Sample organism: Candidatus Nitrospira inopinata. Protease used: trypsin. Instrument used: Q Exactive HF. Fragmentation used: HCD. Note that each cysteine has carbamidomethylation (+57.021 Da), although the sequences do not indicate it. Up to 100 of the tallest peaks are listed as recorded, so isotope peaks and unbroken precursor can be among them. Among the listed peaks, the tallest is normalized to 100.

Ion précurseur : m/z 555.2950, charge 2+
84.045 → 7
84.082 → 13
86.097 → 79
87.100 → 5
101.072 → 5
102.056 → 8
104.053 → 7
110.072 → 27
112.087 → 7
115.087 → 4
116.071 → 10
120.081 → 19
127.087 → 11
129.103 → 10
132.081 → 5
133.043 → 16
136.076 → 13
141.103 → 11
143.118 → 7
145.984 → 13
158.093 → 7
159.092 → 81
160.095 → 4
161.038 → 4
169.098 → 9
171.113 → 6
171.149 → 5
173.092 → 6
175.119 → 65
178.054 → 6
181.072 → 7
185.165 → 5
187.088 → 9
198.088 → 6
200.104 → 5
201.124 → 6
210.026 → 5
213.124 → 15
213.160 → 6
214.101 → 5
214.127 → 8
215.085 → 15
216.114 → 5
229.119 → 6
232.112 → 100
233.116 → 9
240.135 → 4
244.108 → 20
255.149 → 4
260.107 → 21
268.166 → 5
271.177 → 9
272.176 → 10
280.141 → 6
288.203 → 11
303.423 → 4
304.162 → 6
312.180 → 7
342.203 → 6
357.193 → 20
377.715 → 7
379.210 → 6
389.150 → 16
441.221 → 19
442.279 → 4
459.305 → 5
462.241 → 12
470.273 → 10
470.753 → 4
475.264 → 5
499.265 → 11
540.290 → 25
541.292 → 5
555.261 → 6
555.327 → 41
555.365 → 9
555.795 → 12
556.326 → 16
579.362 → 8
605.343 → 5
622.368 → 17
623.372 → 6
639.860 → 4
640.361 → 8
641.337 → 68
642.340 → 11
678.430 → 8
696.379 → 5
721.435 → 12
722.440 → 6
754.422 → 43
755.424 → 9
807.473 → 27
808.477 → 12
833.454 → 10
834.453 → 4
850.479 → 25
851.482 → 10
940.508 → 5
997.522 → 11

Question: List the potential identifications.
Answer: CVEVYK(carb)LR
Assignment confidence: 0.90

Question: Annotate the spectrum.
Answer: 84.045 imm. E-H2O | 86.097 imm. L/I | 87.100 imm. L/I isotope | 102.056 imm. E | 112.087 imm. R-NH3 | 133.043 a1 | 136.076 imm. Y | 158.093 y1-NH3 | 175.119 y1 | 232.112 a2 | 233.116 a2 isotope | 260.107 b2 | 271.177 y2-NH3 | 288.203 y2 | 389.150 b3 | 442.279 y3-NH3 | 459.305 y3 | 605.343 y4-NH3 | 622.368 y4 | 623.372 y4 isotope | 721.435 y5 | 722.440 y5 isotope | 833.454 y6-NH3 | 834.453 y6-NH3 isotope | 850.479 y6 | 851.482 y6 isotope

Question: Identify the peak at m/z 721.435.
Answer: The peak at m/z 721.435 is y5: the last 5 residues (VYKLR), charge 1+.

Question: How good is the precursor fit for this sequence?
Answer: The m/z calculates to 555.2922, so the error is +5.0 ppm.

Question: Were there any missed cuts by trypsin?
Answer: There are none.